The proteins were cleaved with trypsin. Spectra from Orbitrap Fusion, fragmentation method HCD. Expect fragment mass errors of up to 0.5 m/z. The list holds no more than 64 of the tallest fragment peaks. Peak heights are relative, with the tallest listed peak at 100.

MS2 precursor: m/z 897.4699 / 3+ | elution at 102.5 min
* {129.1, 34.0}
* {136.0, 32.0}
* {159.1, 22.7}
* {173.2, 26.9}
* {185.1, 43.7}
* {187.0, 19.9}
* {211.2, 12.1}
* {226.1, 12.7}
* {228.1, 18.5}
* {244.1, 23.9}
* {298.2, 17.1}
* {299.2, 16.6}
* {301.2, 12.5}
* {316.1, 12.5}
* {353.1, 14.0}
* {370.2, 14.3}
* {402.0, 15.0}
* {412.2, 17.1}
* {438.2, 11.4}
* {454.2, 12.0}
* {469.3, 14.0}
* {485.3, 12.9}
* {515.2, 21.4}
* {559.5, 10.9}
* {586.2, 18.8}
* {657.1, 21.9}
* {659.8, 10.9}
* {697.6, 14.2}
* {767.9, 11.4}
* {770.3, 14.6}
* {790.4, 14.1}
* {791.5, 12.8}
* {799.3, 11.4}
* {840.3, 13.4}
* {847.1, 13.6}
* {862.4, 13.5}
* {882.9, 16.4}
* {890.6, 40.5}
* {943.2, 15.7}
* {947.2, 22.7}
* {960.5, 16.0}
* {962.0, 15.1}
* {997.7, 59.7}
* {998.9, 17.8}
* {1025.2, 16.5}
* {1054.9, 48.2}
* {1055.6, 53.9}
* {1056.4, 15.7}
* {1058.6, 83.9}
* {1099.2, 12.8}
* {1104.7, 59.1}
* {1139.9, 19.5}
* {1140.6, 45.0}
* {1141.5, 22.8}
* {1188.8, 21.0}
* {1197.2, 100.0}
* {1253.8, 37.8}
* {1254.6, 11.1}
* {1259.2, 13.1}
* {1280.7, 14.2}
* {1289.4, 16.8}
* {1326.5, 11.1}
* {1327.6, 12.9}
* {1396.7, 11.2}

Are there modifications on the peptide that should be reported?
None.

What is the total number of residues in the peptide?
Number of residues: 24.

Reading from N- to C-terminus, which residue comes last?
R, that is, arginine.

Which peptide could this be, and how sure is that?
IALNAVDTISIGEFEFPPMSLNRR
Match confidence: almost certain, 99%
Alternatives: none

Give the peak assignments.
{"790.4": "y13^2+", "847.1": "y14^2+ +I", "890.6": "y15^2+ +S", "947.2": "y16^2+ +I", "997.7": "y17^2+ +T", "1054.9": "y18^2+ +D", "1104.7": "y19^2+ +V", "1139.9": "y20^2+ +A", "1197.2": "y21^2+ +N", "1253.8": "y22^2+ +L", "1289.4": "y23^2+ +A", "185.1": "b2 +IA", "298.2": "b3 +L", "412.2": "b4 +N", "697.6": "y11^2+ or b7"}

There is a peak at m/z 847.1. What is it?
The ion observed at m/z 847.1 is y14^2+. It represents the last 14 residues (IGEFEFPPMSLNRR), charge 2+.

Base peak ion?
m/z 1197.2 is due to y21^2+, that is, the last 21 residues (NAVDTISIGEFEFPPMSLNRR), charge 2+.

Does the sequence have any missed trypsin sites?
No cut occurred after R23, so the count is 1.

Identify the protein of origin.
LOC495164 protein (tprg1l.L, Q5XGQ8), residues 135 to 158.